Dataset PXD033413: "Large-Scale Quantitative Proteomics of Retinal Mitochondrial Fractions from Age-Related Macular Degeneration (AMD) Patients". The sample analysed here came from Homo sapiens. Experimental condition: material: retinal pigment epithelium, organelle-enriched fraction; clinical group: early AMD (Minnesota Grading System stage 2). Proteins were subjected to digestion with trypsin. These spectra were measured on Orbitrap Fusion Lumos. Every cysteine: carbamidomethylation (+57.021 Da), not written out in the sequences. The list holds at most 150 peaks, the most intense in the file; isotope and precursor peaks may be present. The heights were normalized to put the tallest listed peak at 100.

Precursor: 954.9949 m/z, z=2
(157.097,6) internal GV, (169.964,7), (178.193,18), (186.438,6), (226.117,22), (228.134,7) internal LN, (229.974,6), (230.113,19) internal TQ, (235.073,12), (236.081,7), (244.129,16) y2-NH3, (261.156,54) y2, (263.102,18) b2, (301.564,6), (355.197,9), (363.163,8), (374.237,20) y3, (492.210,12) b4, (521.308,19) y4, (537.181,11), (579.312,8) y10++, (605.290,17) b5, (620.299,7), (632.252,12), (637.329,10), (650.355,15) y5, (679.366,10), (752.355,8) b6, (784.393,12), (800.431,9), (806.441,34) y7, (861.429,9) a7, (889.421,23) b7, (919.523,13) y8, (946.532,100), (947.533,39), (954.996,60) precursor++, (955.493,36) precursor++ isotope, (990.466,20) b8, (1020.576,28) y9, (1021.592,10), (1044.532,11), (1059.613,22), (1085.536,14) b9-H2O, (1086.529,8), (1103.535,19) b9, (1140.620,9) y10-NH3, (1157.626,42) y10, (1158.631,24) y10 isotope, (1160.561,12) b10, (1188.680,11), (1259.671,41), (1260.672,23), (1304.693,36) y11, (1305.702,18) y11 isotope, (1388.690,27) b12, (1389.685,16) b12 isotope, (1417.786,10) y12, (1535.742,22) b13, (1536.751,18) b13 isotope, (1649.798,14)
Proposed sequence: FDTQLFHTIGVEFLNK
How sure: 99%
Formula: C90H133N21O25
Precursor error: -1.5 ppm
Matched intensity: 61%
Cleavages seen: 12 of 15
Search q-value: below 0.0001
Residues the ladder does not order: F1-D2, T3-Q4, N15-K16